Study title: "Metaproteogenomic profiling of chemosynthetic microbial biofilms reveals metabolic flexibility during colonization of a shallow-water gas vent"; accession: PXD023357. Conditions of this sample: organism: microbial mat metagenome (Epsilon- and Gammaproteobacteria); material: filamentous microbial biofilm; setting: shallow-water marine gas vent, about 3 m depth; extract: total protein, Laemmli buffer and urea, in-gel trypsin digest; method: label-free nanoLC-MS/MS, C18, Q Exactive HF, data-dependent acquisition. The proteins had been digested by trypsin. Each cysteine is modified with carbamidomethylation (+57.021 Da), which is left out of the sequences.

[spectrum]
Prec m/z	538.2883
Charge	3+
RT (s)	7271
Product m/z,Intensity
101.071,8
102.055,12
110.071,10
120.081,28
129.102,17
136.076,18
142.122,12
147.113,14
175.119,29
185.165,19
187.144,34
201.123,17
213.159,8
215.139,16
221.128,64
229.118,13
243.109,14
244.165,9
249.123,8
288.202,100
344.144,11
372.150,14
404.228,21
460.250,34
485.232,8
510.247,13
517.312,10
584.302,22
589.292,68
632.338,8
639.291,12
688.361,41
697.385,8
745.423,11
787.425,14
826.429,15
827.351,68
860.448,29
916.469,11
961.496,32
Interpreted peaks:
m/z 101.071: imm(Q)
m/z 102.055: imm(E)
m/z 175.119: y1
m/z 185.165: a2
m/z 201.123: int EV-CO
m/z 213.159: b2
m/z 229.118: int EV
m/z 243.109: int NQ
m/z 288.202: y2
m/z 372.150: int NQE
m/z 460.250: y4
m/z 485.232: int NQEI
m/z 584.302: b5
m/z 589.292: y5
m/z 688.361: y6
m/z 697.385: b6
m/z 787.425: y7
m/z 826.429: b7
m/z 916.469: y8
Suggested sequence: IVNQEIEVVEGDIR
Assignment confidence: high, 99%
Formula: C69H117N19O25 | Precursor mass error: -2.3 ppm | Explained intensity: 50% | Residues whose order the peaks leave open: I1-V2, N3-E5, G11-D12